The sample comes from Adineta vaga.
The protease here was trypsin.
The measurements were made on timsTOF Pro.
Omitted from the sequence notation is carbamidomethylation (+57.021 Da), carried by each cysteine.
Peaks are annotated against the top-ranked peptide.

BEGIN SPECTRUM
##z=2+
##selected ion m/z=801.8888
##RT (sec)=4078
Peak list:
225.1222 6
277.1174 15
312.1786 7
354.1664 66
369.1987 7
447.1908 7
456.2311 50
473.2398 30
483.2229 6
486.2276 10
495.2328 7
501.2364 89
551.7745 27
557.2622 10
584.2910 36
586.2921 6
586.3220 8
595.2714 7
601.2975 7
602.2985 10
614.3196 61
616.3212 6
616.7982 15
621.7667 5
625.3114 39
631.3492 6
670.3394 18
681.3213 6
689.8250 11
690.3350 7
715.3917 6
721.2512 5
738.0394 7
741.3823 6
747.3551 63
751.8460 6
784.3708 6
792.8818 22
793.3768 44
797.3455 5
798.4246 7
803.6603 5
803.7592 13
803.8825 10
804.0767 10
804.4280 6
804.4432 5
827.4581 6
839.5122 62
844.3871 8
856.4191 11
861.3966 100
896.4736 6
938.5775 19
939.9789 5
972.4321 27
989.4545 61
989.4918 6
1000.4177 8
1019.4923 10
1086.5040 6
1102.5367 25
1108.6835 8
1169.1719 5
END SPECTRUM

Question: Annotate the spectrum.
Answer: 312.1786 -> y2, 369.1987 -> y3, 456.2311 -> y4, 584.2910 -> y5, 747.3551 -> y6, 861.3966 -> y7, 989.4545 -> y8, 495.2328 -> y8^2, 1102.5367 -> y9, 551.7745 -> y9^2, 625.3114 -> y10^2, 689.8250 -> y11^2, 225.1222 -> b2, 354.1664 -> b3, 501.2364 -> b4, 614.3196 -> b5, 856.4191 -> b7, 1019.4923 -> b8, 972.4321 -> y8-NH3, 486.2276 -> y8-H2O^2, 616.7982 -> y10-NH3^2, 681.3213 -> y11-NH3^2, 483.2229 -> b4-H2O, 473.2398 -> a4, 586.3220 -> a5, 792.8818 -> precursor-H2O^2, 793.3768 -> precursor-NH3^2, 277.1174 -> int(EF)

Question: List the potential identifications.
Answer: (pyro)-QLEFLQNYQSGHR
P(correct): 99%

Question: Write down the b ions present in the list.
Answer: b2, b3, b4, b5, b7 and b8.

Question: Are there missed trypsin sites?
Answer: No.

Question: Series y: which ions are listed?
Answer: y2, y3, y4, y5, y6, y7, y8, y9, y10 and y11.

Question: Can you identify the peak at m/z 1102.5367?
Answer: m/z 1102.5367 is assigned as y9, that is, the last 9 residues (LQNYQSGHR), charge 1+.